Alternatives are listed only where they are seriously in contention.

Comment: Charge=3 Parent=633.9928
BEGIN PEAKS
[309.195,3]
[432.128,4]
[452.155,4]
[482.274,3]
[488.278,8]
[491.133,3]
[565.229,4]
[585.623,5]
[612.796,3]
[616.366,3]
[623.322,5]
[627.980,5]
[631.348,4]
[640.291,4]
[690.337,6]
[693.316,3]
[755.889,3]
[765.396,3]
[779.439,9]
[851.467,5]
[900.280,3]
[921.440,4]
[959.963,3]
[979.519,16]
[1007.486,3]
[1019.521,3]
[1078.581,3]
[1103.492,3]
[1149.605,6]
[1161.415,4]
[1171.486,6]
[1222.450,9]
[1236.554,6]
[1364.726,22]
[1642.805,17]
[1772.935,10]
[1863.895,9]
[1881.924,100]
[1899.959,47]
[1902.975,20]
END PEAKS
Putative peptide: EKDYSQAVEAYKEALR - 90%
Modifications: none | Chemical formula: C83H130N22O29 | Calculated monoisotopic mass: 1898.9374 Da | Error: +10.1 ppm | Intensity explained: 26% | Backbone bonds with an ion: 8 of 15 | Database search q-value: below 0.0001 | Species: Flavobacterium johnsoniae | Residues the ladder does not order: E1-K2, D3-Y4, S5-Q6, E9-A10, E13-R16
Peak annotations: 488.278: y4, 616.366: y5 +K, 779.439: y6 +Y, 979.519: y8 +EA, 1078.581: y9 +V, 1149.605: y10 +A, 1364.726: y12 +SQ, 1642.805: y14 +DY, 921.440: b8, 755.889: y13-NH3^2+, 1103.492: b10-H2O, 627.980: parent-H2O^3+

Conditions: Sample origin: Flavobacterium johnsoniae. Proteins were digested with trypsin. MS used: timsTOF Pro.